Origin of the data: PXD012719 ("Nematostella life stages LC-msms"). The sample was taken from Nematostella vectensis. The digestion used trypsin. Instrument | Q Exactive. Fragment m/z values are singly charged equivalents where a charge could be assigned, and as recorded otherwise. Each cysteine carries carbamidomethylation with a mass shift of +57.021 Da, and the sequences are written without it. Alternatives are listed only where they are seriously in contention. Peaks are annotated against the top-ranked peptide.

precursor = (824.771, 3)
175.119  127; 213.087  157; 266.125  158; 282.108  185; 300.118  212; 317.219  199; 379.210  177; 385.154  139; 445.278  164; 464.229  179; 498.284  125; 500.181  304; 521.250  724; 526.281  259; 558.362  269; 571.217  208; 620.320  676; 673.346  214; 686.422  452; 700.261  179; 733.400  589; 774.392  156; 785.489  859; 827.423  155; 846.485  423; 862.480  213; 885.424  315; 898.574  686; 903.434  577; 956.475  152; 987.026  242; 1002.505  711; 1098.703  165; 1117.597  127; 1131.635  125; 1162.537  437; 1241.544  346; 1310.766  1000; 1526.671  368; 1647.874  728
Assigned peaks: 1310.766 -> y12+, 785.489 -> y7+, 1002.505 -> b9+, 898.574 -> y8+, 903.434 -> b8+, 686.422 -> y6+, 1162.537 -> b10+, 885.424 -> b8-H2O+, 558.362 -> y5+, 526.281 -> b5+, 673.346 -> b6+, 300.118 -> int. PDS, 317.219 -> y3+, 282.108 -> int. PDS-H2O, 379.210 -> b4+, 445.278 -> y4+, 266.125 -> b3+, 213.087 -> int. PD, 774.392 -> b7+, 498.284 -> a5+
Proposed peptide: GAHLFFTEVCPDSLLVQLQGIK (prob. 99%)
Mods: only the fixed ones | Chemical formula: C113H178N28O32S | Explained intensity: 54% | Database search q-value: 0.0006 | Measured neutral mass: 2471.291 Da | Order not fixed by the main ion series: G1-H3, P11-L14, G20-K22